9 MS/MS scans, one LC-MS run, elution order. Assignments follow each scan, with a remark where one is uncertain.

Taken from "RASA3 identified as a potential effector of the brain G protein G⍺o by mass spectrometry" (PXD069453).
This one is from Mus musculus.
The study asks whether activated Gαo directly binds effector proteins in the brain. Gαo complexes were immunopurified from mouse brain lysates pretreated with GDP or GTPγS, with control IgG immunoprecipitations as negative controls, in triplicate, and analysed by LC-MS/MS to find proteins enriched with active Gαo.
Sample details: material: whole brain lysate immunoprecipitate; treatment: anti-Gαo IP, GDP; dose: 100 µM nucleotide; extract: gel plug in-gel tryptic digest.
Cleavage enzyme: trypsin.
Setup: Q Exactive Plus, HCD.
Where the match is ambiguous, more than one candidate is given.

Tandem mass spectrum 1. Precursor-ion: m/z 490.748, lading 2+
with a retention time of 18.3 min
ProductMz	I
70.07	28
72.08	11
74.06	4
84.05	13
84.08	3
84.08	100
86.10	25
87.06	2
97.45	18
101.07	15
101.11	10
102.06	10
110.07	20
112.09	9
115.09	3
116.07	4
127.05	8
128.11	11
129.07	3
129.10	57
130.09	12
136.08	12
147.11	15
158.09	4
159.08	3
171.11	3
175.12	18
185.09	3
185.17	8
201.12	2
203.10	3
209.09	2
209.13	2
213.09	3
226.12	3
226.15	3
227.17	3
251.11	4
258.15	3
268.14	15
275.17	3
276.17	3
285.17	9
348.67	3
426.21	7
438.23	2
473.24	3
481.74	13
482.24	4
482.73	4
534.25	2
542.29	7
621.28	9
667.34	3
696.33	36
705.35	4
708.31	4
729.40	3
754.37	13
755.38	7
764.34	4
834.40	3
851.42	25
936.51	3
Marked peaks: no assignments
Potential peptides: not identified

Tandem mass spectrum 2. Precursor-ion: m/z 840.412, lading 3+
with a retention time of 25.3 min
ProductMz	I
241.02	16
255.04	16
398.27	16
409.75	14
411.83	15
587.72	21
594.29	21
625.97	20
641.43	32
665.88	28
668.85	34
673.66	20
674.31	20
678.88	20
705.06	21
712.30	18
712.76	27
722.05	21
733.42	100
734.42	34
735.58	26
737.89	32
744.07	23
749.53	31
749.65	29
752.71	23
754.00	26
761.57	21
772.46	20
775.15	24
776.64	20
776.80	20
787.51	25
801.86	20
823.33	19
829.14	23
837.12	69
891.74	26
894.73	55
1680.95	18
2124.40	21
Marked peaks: no assignments
Potential peptides: not identified

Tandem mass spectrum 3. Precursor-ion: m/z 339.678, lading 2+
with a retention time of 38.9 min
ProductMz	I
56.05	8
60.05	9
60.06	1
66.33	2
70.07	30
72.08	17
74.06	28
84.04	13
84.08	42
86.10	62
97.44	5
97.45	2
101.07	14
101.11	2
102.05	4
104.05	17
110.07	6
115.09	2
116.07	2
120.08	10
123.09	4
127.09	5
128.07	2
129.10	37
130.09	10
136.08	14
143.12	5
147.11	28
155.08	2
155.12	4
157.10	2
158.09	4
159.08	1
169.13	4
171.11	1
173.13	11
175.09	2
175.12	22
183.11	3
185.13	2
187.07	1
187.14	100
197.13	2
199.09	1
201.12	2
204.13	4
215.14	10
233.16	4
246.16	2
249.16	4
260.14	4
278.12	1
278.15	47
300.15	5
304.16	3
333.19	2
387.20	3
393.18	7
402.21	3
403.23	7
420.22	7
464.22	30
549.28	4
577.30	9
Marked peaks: no assignments
Potential peptides: unassigned

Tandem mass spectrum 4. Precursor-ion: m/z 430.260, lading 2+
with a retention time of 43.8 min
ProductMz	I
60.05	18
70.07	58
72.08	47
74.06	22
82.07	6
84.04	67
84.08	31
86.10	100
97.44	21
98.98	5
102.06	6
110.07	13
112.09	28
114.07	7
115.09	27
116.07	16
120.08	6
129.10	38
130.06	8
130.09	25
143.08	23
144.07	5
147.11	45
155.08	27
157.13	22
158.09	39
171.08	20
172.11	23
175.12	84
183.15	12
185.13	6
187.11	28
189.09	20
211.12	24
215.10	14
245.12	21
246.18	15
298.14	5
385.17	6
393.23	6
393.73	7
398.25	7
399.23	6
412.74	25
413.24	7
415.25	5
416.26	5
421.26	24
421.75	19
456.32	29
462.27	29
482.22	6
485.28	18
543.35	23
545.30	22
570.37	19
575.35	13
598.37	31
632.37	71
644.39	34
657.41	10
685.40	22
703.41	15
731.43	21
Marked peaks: no assignments
Potential peptides: not identified

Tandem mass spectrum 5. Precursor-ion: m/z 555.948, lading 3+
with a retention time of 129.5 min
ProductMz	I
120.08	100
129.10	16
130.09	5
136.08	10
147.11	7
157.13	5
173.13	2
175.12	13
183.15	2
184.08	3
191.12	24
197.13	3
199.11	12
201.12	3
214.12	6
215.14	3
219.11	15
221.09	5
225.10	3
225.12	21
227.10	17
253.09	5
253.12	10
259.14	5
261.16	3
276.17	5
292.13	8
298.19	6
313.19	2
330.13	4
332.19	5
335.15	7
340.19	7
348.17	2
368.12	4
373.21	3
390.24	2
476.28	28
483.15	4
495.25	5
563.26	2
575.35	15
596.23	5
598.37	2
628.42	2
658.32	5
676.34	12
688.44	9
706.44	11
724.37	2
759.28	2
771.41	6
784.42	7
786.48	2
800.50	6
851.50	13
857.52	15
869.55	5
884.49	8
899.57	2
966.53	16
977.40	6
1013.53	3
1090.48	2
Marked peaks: no assignments
Potential peptides: no peptide assigned

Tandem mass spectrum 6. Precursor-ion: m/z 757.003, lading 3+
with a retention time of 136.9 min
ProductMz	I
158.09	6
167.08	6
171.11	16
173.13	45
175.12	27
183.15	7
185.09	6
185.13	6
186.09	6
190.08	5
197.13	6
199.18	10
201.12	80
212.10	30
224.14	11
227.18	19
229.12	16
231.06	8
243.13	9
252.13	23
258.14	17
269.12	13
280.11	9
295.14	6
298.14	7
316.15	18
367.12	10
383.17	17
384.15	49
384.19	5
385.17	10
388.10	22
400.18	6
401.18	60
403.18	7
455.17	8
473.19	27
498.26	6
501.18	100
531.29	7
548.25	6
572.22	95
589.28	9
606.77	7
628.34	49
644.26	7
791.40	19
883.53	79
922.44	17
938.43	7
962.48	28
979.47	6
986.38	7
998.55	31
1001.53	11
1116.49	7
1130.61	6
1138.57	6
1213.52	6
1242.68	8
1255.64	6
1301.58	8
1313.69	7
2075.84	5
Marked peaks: no assignments
Potential peptides: not identified

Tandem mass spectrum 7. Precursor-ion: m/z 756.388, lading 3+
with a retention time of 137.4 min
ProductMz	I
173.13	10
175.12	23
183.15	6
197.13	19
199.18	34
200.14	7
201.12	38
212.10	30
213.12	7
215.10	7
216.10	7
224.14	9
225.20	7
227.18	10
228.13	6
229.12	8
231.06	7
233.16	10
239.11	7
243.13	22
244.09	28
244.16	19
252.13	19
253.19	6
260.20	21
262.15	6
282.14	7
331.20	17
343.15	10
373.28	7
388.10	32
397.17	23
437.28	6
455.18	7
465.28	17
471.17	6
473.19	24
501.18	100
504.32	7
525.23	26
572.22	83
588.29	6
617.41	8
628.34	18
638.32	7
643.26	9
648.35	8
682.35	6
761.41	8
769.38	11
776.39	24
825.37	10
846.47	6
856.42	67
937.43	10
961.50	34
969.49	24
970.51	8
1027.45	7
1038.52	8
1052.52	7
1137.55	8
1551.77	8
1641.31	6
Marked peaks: no assignments
Potential peptides: unassigned

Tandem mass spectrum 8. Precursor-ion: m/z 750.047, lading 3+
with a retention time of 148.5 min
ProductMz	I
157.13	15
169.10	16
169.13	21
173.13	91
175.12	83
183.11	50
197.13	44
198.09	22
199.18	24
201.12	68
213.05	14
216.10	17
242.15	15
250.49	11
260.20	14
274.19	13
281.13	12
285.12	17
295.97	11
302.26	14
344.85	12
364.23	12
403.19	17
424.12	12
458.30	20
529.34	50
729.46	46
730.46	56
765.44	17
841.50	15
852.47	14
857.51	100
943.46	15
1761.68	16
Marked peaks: no assignments
Potential peptides: no reliable match

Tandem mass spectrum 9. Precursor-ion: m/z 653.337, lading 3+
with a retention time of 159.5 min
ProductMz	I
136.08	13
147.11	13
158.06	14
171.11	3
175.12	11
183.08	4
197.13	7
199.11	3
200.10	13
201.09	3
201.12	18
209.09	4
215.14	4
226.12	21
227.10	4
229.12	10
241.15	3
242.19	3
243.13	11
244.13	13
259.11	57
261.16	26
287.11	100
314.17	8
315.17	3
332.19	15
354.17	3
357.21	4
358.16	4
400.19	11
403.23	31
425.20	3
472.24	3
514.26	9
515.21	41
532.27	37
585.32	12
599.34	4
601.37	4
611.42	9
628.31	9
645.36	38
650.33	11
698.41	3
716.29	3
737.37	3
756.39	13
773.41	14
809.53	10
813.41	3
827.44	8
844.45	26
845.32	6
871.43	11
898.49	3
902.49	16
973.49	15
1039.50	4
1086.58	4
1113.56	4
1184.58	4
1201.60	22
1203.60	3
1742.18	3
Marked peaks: no assignments
Potential peptides: unidentified